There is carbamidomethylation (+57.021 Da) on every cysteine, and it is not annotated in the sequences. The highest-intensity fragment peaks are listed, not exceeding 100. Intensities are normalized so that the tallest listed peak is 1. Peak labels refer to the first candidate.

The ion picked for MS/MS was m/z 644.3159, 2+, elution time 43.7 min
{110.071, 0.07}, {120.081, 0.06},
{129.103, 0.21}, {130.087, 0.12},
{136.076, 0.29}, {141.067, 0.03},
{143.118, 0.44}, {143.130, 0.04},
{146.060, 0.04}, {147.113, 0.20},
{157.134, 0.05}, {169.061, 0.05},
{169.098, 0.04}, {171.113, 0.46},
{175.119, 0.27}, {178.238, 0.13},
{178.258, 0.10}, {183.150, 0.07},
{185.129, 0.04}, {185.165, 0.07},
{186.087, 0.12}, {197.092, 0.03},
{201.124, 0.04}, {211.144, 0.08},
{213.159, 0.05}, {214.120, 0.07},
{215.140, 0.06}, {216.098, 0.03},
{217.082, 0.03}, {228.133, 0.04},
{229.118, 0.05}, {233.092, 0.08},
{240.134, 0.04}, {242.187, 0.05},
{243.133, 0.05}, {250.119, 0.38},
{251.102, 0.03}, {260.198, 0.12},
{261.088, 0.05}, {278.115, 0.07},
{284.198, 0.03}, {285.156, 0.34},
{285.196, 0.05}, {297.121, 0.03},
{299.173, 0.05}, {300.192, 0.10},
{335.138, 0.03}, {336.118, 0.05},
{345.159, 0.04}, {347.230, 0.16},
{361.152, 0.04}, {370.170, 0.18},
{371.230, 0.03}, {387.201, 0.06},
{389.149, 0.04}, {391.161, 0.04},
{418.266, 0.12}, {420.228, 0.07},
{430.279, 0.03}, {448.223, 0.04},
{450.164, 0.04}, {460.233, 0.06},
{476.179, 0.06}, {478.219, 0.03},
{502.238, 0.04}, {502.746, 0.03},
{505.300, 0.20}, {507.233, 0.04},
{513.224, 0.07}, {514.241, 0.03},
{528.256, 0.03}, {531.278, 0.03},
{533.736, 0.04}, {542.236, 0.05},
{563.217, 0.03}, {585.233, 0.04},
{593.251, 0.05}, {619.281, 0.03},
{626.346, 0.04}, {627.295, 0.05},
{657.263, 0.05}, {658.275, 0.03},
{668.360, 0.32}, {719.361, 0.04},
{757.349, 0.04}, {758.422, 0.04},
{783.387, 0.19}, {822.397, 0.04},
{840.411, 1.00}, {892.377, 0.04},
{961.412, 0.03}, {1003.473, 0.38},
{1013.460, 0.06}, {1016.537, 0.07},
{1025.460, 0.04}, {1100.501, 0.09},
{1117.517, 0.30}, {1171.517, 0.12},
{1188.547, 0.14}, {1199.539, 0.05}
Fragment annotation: 147.113 y_1 +K, 260.198 y_2 +L, 347.230 y_3 +S, 418.266 y_4 +A, 505.300 y_5 +S, 668.360 y_6 +Y, 783.387 y_7 +D, 840.411 y_8 +G, 1003.473 y_9 +Y, 502.238 y_9²⁺, 1117.517 y_10 +N, 1188.547 y_11 +A, 171.113 b_2 +VA, 285.156 b_3 +N, 448.223 b_4 +Y, 129.103 y_1-H2O, 130.087 y_1-NH3, 242.187 y_2-H2O, 822.397 y_8-H2O, 1100.501 y_10-NH3, 1171.517 y_11-NH3, 143.118 a_2, 420.228 a_4, 186.087 internal AN, 201.124 internal SL, 233.092 internal YS-H2O, 250.119 internal NY-CO, 251.102 internal YS, 278.115 internal NY, 336.118 internal YGD, 450.164 internal NYGD, 136.076 immonium Y
Match: VANYGDYSASLK
Estimated probability: 99%
PTMs: none
Formula: C57H86N14O20
Precursor mass error: +2.3 ppm
Explained intensity: 63%
Backbone bonds with an ion: 11 of 11
Taxon: Moorella thermoacetica
Measured neutral mass: 1286.617 Da
Stretches of unproven order: none

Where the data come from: Origin (species): Moorella thermoacetica ATCC 39073. Sample details: strain: ATCC 39073. Digestion protease: trypsin. Tandem mass spectra were obtained on Orbitrap Fusion Lumos by means of HCD fragmentation.